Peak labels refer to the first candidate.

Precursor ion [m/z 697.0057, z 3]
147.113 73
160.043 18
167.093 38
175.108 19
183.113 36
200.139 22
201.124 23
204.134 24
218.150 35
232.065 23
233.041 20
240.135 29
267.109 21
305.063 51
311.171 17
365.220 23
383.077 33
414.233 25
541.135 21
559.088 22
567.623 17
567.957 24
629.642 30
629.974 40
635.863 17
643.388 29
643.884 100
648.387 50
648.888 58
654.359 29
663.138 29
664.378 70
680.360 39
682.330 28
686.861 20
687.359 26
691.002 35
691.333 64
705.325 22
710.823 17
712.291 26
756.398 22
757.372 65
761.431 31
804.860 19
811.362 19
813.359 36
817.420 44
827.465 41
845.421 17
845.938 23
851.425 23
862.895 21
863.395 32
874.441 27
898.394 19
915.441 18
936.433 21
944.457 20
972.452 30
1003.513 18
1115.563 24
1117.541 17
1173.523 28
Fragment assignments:
m/z 147.113: y1
m/z 218.150: y2
m/z 365.220: y3
m/z 183.113: y3++
m/z 680.360: y6
m/z 817.420: y7
m/z 915.441: y16++
m/z 712.291: b6
m/z 811.362: b7
m/z 898.394: b8
m/z 1173.523: b10
m/z 705.325: b12++
m/z 813.359: b14++
m/z 862.895: b15++
m/z 936.433: b16++
m/z 200.139: y2-H2O
m/z 201.124: y2-NH3
m/z 804.860: b14-NH3++
m/z 691.002: prec-H2O+++
m/z 691.333: prec-NH3+++
m/z 863.395: b15++ M+1
First choice: [Carbamidomethyl]-TTGEHEVSFQVHSEVFAK
Est. probability: 45%
Other contenders: TTGEH[Carbamidomethyl]EVSFQVHSEVFAK (15%); TTGE[Carbamidomethyl]HEVSFQVHSEVFAK (5%); TTGEHE[Carbamidomethyl]VSFQVHSEVFAK (5%)
Precursor neutral mass: 2087.995 Da

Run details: The sample: method: data-dependent acquisition. The protease used was trypsin. How were the ions fragmented? By HCD.